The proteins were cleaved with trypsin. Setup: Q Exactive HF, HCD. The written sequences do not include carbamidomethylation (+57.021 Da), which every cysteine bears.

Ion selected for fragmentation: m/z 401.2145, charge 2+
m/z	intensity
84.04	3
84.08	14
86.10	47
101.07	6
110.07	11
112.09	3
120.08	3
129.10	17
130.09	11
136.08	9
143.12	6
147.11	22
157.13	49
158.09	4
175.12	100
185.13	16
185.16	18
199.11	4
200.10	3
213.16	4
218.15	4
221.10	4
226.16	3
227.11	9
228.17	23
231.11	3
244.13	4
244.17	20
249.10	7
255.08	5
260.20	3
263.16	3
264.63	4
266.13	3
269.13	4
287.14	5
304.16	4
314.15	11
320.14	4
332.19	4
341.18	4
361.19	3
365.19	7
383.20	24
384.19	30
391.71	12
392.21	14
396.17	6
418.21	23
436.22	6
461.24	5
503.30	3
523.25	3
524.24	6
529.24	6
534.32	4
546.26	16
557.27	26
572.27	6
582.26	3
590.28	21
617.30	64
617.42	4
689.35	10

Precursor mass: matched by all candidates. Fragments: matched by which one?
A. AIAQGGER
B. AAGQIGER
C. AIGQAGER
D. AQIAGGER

A = AIAQGGER. Matches among the b and y ions: 7 for A, 4 for B, 5 for C and 5 for D.

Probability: 99%
Ions assigned:
175.12  y(1)
304.16  y(2)
361.19  y(3)
418.21  y(4)
546.26  y(5)
617.30  y(6)
185.13  b(2)
158.09  y(1)-NH3
287.14  y(2)-NH3
529.24  y(5)-NH3
264.63  y(5)-H2O^2
157.13  a(2)
228.17  a(3)
392.21  precursor-H2O^2
200.10  internal AQ
314.15  internal AQGG
84.04  immonium E-H2O
86.10  immonium L/I
101.07  immonium Q
112.09  immonium R-NH3